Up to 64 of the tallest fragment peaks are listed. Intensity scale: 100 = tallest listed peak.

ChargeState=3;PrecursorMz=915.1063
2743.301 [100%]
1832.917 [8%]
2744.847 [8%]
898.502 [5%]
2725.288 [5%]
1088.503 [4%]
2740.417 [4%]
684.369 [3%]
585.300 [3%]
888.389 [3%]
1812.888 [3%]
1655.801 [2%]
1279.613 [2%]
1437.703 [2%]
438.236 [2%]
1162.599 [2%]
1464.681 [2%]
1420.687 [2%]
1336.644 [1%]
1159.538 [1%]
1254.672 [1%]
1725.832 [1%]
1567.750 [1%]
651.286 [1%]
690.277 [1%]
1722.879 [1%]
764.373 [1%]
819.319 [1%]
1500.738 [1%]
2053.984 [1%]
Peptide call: NDGLNHLDSLK(lac)GTFASLSELHC(cam)DK
Reliability: 0.40
Close rivals: something unlisted (prob. 0.60)
Observed mass: 2742.297 Da
Annotated peaks: 651.29 -> b6, 764.37 -> b7, 888.39 -> y7, 1088.50 -> y9, 1159.54 -> y10, 1279.61 -> b11, 1336.64 -> b12, 1420.69 -> b13-NH3, 1437.70 -> b13, 1464.68 -> y13, 1567.75 -> b14-NH3, 1655.80 -> b15, 1725.83 -> b16-NH3, 2053.98 -> b19-H2O, 2743.30 -> p

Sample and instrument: Source organism: Mus musculus. Recorded for this sample: material: kidney. Cleavage enzyme: trypsin. Instrument: timsTOF Pro. Fragment peaks have been charge-reduced to 1+ wherever their charge could be determined.